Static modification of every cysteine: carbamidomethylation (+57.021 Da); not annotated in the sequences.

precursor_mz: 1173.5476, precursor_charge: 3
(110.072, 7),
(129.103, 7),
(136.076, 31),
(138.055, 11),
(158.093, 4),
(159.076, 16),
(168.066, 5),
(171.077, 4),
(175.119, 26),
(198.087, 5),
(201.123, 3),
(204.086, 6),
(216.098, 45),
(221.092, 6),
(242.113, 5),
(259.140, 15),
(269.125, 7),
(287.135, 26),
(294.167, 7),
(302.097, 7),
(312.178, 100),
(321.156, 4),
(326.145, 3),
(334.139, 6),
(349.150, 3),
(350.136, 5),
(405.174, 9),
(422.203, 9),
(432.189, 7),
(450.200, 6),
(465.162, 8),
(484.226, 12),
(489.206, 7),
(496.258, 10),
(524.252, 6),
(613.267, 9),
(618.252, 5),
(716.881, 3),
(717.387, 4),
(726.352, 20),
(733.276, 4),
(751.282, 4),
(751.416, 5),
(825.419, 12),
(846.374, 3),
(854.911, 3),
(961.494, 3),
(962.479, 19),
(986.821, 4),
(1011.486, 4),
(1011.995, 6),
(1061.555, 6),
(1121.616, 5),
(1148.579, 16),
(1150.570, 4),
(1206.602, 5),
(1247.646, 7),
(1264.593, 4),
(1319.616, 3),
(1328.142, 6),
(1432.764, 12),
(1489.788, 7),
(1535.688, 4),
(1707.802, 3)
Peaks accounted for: {"175.119": "y1 +R", "312.178": "y2 +H", "484.226": "y4 +GD", "613.267": "y5 +E", "726.352": "y6 +I", "825.419": "y7 +V", "962.479": "y8 +H", "1061.555": "y9 +V", "1148.579": "y10 +S", "1247.646": "y11 +V", "1432.764": "y13 +GK", "716.881": "y13(2+)", "1011.486": "y18(2+)", "1328.142": "y24(2+)", "159.076": "b2 +TG", "216.098": "b3 +G", "287.135": "b4 +A", "450.200": "b5 +Y", "751.282": "b8 +GED", "158.093": "y1-NH3", "294.167": "y2-H2O", "1319.616": "y24-NH3(2+)", "198.087": "b3-H2O", "269.125": "b4-H2O", "432.189": "b5-H2O", "489.206": "b6-H2O", "618.252": "b7-H2O", "733.276": "b8-H2O", "259.140": "a4", "422.203": "a5", "201.123": "int(LS)", "221.092": "int(YG)", "302.097": "int(GED)", "349.150": "int(GGAY)", "350.136": "int(YGE)", "465.162": "int(YGED)", "110.072": "immonium H", "136.076": "immonium Y", "717.387": "y13(2+) 13C", "1011.995": "y18(2+) 13C"}
Potential peptides:
1. TGGAYGEDLGADYNLSQVCDGKVSVHVIEGDHR: 0.99
Mods: only the fixed ones; Theoretical neutral mass: 3517.6168 Da; Precursor mass error: +1.2 ppm; Matched intensity: 80%; Bonds covered: 18 of 32; Precursor neutral mass: 3517.621 Da; Residues the ladder does not order: T1-G2, G6-D8, G10-L15, S16-D20, G21-K22, G30-D31

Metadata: Taxon: Homo sapiens. Experimental condition: strain: ZR-75-1; material: cultured breast cancer cells; health: breast carcinoma cell line; method: label-free LC-MS/MS, Q Exactive. For digestion, trypsin was used. Ions fragmented via HCD.